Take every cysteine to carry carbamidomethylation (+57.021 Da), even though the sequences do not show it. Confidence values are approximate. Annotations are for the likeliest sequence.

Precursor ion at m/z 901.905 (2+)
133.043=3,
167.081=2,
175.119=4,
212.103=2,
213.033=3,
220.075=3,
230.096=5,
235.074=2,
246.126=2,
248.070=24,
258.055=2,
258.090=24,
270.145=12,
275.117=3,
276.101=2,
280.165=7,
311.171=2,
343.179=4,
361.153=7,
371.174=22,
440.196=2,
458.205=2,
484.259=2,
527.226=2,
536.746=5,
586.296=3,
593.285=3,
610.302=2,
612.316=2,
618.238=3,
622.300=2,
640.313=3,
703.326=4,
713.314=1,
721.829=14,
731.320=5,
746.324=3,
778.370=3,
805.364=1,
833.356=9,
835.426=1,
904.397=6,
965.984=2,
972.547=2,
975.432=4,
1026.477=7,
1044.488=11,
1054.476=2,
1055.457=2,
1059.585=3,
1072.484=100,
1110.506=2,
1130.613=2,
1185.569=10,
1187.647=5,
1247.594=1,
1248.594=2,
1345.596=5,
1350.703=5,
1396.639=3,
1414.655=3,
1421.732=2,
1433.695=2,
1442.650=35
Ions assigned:
175.119  y1 +R
586.296  y6
746.324  y7 +C
833.356  y8 +S
904.397  y9 +A
975.432  y10 +A
1072.484  y11 +P
536.746  y11++
1185.569  y12 +L
593.285  y12++
1345.596  y13 +C
1442.650  y14 +P
721.829  y14++
778.370  y15++ +L
248.070  b2 +SC
361.153  b3 +L
458.205  b4 +P
618.238  b5 +C
731.320  b6 +L
1054.476  y11-H2O
1055.457  y11-NH3
440.196  b4-H2O
713.314  b6-H2O
220.075  a2
703.326  a6
230.096  internal PC-CO
258.090  internal PC
371.174  internal CLP
484.259  internal LPCL
610.302  internal PCLPAA
133.043  imm. C(cam)
Candidate: SCLPCLPAASCGPS[Formyl]AAR 0.80
Neutral mass: 1801.795 Da

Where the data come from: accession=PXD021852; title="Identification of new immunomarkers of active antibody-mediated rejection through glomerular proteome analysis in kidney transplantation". The sample was taken from Homo sapiens. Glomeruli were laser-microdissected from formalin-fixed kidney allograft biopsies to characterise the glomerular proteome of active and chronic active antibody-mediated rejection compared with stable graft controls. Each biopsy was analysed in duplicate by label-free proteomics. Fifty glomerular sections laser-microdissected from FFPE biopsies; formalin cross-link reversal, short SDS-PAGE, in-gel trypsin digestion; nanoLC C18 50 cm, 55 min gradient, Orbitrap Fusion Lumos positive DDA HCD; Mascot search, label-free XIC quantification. Conditions of this sample: material: laser-microdissected glomeruli from FFPE kidney allograft biopsy. Protease for the digest: trypsin. The peptides were measured on Orbitrap Fusion Lumos.